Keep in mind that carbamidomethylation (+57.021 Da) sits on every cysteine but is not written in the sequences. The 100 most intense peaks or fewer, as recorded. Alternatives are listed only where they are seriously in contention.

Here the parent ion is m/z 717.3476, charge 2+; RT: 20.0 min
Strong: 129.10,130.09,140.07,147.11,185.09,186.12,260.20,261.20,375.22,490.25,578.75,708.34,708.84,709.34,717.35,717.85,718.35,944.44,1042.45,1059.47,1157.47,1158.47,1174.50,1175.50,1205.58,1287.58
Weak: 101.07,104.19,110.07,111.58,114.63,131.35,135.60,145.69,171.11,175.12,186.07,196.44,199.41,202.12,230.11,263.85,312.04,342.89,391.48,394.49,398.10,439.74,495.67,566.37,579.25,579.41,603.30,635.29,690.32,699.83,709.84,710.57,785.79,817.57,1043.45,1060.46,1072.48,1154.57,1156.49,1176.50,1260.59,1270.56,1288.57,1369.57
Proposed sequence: QTSQERVDDDLK
Probability correct: 90%
PTMs: none | Formula: C57H96N18O25 | Theoretical neutral mass: 1432.6794 Da | Matched intensity: 78% | Cleavages seen: 5 of 11 | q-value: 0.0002 | Protein: Envoplakin a (evpla, A0A671YGU6) | Protein positions: 763-774 | Organism: Sparus aurata | Observed mass: 1432.681 Da | Residues the ladder does not order: Q1-T2, S3-D8
Labelled peaks: 147.11 y1, 260.20 y2, 375.22 y3, 490.25 y4, 230.11 b2, 944.44 b8, 1059.47 b9, 1174.50 b10, 1287.58 b11, 129.10 y1-H2O, 130.09 y1-NH3, 1042.45 b9-NH3, 1156.49 b10-H2O, 1157.47 b10-NH3, 578.75 b10-H2O 2+, 1270.56 b11-NH3, 635.29 b11-H2O 2+, 101.07 a1, 202.12 a2, 708.34 p-H2O 2+, 708.84 p-NH3 2+, 717.35 p 2+, 261.20 y2 iso1, 579.25 b10-H2O 2+ iso1, 709.34 p-NH3 2+ iso1, 709.84 p-NH3 2+ iso2, 717.85 p 2+ iso1, 718.35 p 2+ iso2, 1043.45 b9-NH3 iso1, 1175.50 b10 iso1, 1176.50 b10 iso2, 1288.57 b11 iso1

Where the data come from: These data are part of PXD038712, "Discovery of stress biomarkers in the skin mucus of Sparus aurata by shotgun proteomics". The sample originates from Sparus aurata. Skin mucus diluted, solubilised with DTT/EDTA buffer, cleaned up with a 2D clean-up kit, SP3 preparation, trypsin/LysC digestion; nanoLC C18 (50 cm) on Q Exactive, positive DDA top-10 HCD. Experimental condition: material: skin mucus; treatment: hypoxia. The protein sample was treated with trypsin for digestion. Spectra from Q Exactive.